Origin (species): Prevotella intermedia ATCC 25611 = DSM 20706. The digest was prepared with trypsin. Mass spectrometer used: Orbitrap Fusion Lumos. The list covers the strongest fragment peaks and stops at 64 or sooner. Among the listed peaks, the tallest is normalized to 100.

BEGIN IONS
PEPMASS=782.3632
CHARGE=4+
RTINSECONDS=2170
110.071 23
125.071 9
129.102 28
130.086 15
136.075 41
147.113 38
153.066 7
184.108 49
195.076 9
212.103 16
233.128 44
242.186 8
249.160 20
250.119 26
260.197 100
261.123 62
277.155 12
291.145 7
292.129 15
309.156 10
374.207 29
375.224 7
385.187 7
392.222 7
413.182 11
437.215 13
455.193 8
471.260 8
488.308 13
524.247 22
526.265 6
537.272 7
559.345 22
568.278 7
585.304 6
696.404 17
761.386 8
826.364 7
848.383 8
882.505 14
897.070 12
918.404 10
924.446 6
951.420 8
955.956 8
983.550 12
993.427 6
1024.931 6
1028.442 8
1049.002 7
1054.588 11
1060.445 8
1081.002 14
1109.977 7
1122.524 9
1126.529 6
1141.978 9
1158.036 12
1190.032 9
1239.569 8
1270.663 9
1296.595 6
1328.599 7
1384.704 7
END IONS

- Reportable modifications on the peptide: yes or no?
  Yes. Reportable: oxidation on M8 and oxidation on M13.

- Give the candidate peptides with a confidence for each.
  NPPYLYAM(ox)SYNQM(ox)HNSEATVSHALDIK (99%)

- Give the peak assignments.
  260.197,y2
261.123,int PY
184.108,a2
233.128,int PY-CO
136.075,immonium Y
147.113,y1
374.207,int PYL
129.102,y1-H2O
110.071,immonium H
559.345,y5
249.160,int YL-CO
696.404,y6
212.103,b2
292.129,b3-NH3
130.086,y1-NH3
1081.002,y19++
882.505,y8
437.215,int HALD
488.308,y4
277.155,int YL
983.550,y9
1158.036,y21-CH4SO++
1054.588,y10
309.156,b3
195.076,b2-NH3
1190.032,y21++
1270.663,y12
955.956,y17++
471.260,int PPYL
242.186,y2-H2O
455.193,b4-NH3
761.386,y14++
1049.002,y19-CH4SO++
291.145,b3-H2O
375.224,y3
392.222,y7++
1384.704,y13
537.272,int PYLY
568.278,b5-NH3
585.304,b5

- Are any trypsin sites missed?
  Zero missed sites.

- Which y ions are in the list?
  y1, y2, y3, y4, y5, y6, y7, y8, y9, y10, y12, y13, y14, y17, y19 and y21.

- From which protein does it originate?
  Lipoprotein (CLI71_01765, A0A2A6EI64), residues 95 to 121 (shared; other genes: 11).

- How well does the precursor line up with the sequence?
  Calculated m/z: 782.3628; error: +0.5 ppm.